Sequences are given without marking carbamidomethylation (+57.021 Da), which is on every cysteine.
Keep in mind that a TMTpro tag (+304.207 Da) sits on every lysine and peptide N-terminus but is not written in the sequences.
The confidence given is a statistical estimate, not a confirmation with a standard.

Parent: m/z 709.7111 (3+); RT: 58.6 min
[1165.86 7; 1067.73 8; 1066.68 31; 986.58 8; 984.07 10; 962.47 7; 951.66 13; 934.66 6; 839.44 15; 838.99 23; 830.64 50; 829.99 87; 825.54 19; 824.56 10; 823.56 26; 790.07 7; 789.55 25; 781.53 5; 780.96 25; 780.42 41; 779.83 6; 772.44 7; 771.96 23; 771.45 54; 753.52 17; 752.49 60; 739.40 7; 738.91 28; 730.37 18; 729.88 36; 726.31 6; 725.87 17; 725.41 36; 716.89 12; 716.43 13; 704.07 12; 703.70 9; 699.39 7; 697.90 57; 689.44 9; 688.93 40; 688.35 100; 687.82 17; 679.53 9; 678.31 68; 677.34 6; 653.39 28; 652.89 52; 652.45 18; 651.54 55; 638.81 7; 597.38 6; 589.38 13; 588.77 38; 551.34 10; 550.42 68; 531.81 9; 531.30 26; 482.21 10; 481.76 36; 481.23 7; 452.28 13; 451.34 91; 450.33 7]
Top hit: EEDFHVDQATTVK
Match confidence: 99%
Mods: only the fixed ones
Elemental formula: C81[13C]14H149N19[15N]4O31
Cleavages seen: 10 of 12
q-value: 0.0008
Precursor neutral mass: 2126.111 Da
Peaks accounted for: y1 (451.34); y2 (550.42); y3 (651.54); y4 (752.49); y5 (823.56); y6 (951.66); y7 (1066.68); y10^2 (725.41); b3 (678.31); b4 (825.54); b5 (962.47); b5^2 (481.76); b6^2 (531.30); b7^2 (588.77); b8^2 (652.89); b9^2 (688.35); b10^2 (738.91); b11^2 (789.55); y10-H2O^2 (716.43); b10-H2O^2 (729.88); b11-H2O^2 (780.42); precursor-H2O^3 (704.07); y1 M+1 (452.28); y2 M+1 (551.34); y3 M+1 (652.45); y4 M+1 (753.52); y5 M+1 (824.56); y7 M+1 (1067.73)

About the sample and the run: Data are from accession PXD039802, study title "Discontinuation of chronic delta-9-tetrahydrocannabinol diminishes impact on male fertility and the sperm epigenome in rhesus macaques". The sample originates from Macaca mulatta. Seminal fluid proteins digested on S-Trap micro with trypsin, labelled with TMTpro 18-plex in two plexes with pooled references; 2D reversed-phase fractionation (20 fractions), 140-min LC, Orbitrap Fusion SPS-MS3. Sample conditions: run type: fraction series; material: seminal fluid; mixed conditions: pre-THC, moderate THC, heavy THC and post-discontinuation samples plus pooled reference. Cleavage enzyme: trypsin. Run on Orbitrap Fusion. MS2 resolution: low (0.5 m/z tolerance).